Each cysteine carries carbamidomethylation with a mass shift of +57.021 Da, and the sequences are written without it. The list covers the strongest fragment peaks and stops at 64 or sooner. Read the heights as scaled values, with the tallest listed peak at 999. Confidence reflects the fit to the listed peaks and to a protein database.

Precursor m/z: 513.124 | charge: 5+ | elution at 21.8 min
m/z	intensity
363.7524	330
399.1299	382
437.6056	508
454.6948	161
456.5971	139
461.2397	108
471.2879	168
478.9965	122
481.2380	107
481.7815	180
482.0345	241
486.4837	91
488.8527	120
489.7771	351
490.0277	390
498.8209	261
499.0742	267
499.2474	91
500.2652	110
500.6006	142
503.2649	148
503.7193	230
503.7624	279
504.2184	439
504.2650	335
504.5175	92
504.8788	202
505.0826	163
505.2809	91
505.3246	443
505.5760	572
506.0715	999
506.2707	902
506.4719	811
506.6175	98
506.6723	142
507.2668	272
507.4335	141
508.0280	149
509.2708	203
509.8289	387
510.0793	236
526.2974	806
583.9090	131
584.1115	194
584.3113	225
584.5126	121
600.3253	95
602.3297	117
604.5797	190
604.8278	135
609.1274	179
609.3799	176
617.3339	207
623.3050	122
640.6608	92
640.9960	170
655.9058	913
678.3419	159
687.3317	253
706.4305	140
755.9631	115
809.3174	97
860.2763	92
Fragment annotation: 655.9058 = y11++, 437.6056 = y11+++, 706.4305 = y12++ +T, 471.2879 = y12+++, 755.9631 = y13++ +V, 526.2974 = b5, 509.2708 = b5-NH3
Assignment: KGKPDLRKKVTPAVVIRQRKPF
Probability: 60%
Runners-up: n/a

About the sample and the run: Species: Chlamydomonas reinhardtii. The sample: run type: fraction series; strain: UTEX 90; material: whole-cell native extract; treatment: DSSO crosslinking (0.5 mM, 1 hour); extract: size exclusion chromatography fraction of native extract; fraction: SEC fraction 16. Peptides were generated by digestion with chymotrypsin. Fragmentation by CID; spectra measured on Orbitrap Fusion Lumos.